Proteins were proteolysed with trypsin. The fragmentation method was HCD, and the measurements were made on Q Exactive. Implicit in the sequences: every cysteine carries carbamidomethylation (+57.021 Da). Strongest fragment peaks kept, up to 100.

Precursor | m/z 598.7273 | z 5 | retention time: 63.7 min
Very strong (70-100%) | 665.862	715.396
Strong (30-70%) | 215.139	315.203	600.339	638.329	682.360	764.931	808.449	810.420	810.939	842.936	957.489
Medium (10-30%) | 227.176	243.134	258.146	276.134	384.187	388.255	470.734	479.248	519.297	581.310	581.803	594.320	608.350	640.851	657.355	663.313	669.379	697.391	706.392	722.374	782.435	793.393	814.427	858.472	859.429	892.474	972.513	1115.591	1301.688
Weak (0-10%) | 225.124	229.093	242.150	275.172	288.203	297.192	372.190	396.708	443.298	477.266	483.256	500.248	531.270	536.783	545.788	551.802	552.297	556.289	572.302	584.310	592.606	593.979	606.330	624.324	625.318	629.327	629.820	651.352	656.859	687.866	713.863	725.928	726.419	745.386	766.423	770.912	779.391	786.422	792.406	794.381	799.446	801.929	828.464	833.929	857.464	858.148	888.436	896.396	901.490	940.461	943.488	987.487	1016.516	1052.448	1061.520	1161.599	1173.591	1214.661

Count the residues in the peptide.
27 amino acid residues.

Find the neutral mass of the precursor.
Result 2988.600 Da; calc: (m/z − 1.00728) × 5.

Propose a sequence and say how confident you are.
LTGM[+15.9949]AFRVPTANVSVVDLTCRLEKPAK, probability 99%

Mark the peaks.
315.203 = y3; 443.298 = y4; 551.802 = y9^2; 608.350 = y10^2; 665.862 = y11^2; 715.396 = y12^2; 477.266 = y12^3; 764.931 = y13^2; 808.449 = y14^2; 215.139 = b2; 892.474 = b8; 545.788 = b10^2; 1161.599 = b11; 581.310 = b11^2; 638.329 = b12^2; 687.866 = b13^2; 297.192 = y3-H2O; 656.859 = y11-H2O^2; 657.355 = y11-NH3^2; 706.392 = y12-H2O^2; 799.446 = y14-H2O^2; 536.783 = b10-H2O^2; 572.302 = b11-H2O^2; 629.327 = b12-H2O^2; 629.820 = b12-NH3^2; 722.374 = b14-H2O^2; 225.124 = int LE-H2O; 243.134 = int LE; 258.146 = int EK; 372.190 = int ANVS; 384.187 = int PTAN; 483.256 = int PTANV; 531.270 = int LTCR